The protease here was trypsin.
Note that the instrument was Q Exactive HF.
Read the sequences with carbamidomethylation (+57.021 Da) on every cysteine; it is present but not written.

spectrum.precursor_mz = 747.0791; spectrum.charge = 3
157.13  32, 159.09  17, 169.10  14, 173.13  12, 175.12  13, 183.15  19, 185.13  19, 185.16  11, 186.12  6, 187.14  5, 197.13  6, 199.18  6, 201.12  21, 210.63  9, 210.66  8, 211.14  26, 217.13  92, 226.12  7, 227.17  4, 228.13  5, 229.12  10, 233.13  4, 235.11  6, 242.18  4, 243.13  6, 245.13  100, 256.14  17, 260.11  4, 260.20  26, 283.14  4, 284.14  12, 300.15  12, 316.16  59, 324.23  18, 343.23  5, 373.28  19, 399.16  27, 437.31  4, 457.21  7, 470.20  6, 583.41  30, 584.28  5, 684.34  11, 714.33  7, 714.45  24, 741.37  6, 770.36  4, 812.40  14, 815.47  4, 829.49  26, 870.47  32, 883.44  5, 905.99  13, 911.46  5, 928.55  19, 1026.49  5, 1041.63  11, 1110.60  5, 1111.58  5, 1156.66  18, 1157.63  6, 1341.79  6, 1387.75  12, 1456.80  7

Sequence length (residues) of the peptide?
Length: 20 residues.

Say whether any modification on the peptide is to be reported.
Modifications to report: none.

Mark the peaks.
a2+ 157.13
imm W 159.09
b2+ 185.13
y3++ 187.14
y2-H2O+ 242.18
y2+ 260.20
int. APF 316.16
int. PLL 324.23
y3+ 373.28
int. PWD 399.16
int. PLLI 437.31
int. DMPL 457.21
int. APWD 470.20
y5+ 583.41
int. PWDGK 584.28
y6+ 714.45
y7+ 829.49
y15++ 870.47
y16++ 905.99
y8+ 928.55
y9+ 1041.63
y10+ 1156.66
y12+ 1341.79
y13+ 1456.80

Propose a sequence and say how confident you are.
LAPFAPWDGKDLVDMPLLIK 0.99